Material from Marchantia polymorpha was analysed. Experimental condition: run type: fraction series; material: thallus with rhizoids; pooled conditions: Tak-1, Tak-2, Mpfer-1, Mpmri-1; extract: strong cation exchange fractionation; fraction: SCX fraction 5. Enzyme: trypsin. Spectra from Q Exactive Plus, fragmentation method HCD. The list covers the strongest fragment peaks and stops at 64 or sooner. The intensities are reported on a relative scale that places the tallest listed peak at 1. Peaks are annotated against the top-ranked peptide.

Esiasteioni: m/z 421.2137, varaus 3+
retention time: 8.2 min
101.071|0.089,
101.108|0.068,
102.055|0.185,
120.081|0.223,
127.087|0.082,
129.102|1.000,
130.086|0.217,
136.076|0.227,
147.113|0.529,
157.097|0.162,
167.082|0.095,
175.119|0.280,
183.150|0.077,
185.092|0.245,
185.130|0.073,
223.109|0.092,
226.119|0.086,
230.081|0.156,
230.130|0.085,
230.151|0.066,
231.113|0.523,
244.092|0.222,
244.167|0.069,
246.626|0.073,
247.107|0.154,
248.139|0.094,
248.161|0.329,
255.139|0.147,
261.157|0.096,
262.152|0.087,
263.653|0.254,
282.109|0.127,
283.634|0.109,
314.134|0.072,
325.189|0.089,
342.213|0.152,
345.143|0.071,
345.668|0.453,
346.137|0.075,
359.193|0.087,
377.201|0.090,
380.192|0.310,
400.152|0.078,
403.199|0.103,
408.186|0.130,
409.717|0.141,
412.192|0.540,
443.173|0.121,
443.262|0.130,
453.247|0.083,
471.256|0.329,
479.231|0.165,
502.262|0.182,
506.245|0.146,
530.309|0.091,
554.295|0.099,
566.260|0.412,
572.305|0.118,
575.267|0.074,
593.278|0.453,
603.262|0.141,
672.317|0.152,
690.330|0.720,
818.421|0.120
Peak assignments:
| m/z | ion |
|---|---|
| 147.11 | y1+ |
| 248.16 | y2+ |
| 377.20 | y3+ |
| 506.25 | y4+ |
| 593.28 | y5+ |
| 690.33 | y6+ |
| 345.67 | y6++ |
| 342.21 | b3+ |
| 471.26 | b4+ |
| 572.31 | b5+ |
| 129.10 | y1-H2O+ |
| 130.09 | y1-NH3+ |
| 230.15 | y2-H2O+ |
| 359.19 | y3-H2O+ |
| 575.27 | y5-H2O+ |
| 672.32 | y6-H2O+ |
| 325.19 | b3-NH3+ |
| 453.25 | b4-H2O+ |
| 554.30 | b5-H2O+ |
| 101.11 | a1+ |
| 443.26 | a4+ |
| 314.13 | int PSE |
| 102.06 | imm(E) |
Sequences that fit:
* KVNETPSEETK	0.99
Formula: C52H88N14O22
Precursor mass error: -0.4 ppm
Bond coverage: 8 of 10
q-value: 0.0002
Species: Marchantia polymorpha
Precursor neutral mass: 1260.619 Da